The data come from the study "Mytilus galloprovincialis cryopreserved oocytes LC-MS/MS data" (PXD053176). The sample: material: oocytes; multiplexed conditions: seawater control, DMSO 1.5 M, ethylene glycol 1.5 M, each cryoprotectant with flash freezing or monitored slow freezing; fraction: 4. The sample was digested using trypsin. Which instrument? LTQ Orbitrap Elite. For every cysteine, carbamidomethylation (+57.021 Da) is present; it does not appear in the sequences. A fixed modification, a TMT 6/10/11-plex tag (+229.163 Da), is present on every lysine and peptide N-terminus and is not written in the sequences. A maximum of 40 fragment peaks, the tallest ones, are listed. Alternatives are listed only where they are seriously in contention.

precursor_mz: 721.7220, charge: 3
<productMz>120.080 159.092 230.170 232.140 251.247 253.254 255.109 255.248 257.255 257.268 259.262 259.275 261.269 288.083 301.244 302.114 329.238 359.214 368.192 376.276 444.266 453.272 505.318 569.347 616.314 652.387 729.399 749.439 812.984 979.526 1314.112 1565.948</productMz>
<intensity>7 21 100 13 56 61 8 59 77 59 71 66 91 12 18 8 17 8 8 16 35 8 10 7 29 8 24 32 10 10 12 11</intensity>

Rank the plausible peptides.
VN[Deamidated]GDLWDLDRPFEK
Conf.: 0.99

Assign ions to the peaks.
y1 at 376.28, y2 at 505.32, y3 at 652.39, y4 at 749.44, y5++ at 453.27, b1 at 329.24, b2 at 444.27, b4 at 616.31, b5 at 729.40, a1 at 301.24, internal-N[Deamidated]GD at 288.08, Imm-F at 120.08, Imm-W at 159.09, whole tag at 230.17